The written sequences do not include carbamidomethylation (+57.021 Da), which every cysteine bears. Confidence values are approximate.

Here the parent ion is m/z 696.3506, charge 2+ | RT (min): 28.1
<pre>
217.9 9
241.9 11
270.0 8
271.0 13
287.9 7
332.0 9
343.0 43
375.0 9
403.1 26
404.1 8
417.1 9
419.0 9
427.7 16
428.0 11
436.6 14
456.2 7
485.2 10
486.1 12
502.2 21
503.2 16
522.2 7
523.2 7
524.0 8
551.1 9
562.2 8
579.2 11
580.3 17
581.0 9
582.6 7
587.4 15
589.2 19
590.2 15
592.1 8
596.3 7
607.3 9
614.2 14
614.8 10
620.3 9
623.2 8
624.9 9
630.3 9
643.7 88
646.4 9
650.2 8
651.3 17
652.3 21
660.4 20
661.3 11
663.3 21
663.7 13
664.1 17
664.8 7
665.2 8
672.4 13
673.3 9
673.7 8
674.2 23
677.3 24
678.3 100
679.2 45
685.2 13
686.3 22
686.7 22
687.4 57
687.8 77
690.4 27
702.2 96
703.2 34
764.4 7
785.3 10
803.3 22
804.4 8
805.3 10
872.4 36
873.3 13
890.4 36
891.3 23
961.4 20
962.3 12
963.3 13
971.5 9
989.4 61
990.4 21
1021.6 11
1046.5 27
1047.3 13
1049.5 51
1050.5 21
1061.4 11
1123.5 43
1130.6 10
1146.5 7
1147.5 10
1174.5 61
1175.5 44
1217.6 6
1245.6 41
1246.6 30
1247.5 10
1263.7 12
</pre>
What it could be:
#1 RADLMDTSVGQAK - 0.99
PTMs: none; Formula: C56H98N18O21S; Theoretical neutral mass: 1390.6875 Da; Intensity explained: 44%; Cleavages seen: 10 of 12
Peak labels: b3 (343.0), y4 or y8++ (403.1), b4 (456.2), y5 (502.2), b5 (587.4), y6 (589.2), precursor-H2O++ (687.4), y7 (690.4), b6 (702.2), b6 iso1 (703.2), b7-H2O (785.3), b7 (803.3), b7 iso1 (804.4), y8 (805.3), b8-H2O (872.4), b8 (890.4), b8 iso1 (891.3), b9 (989.4), b9 iso1 (990.4), b10 (1046.5), b10 iso1 (1047.3), y10 (1049.5), y10 iso1 (1050.5), y11-H2O (1146.5), y11-NH3 (1147.5), b11 (1174.5), b11 iso1 (1175.5), b12 (1245.6), b12 iso1 (1246.6)

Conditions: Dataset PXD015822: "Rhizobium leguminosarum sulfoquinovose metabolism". Source organism: Rhizobium cf. leguminosarum. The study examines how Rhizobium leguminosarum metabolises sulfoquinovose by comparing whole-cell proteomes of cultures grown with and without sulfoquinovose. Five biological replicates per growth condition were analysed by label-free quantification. The sample: material: whole cell lysate; treatment: sulfoquinovose. The proteins underwent trypsin digestion. For these measurements the instrument was LTQ Orbitrap Elite and fragmentation was done by CID. Fragment masses are of low resolution, good to about 0.5 m/z.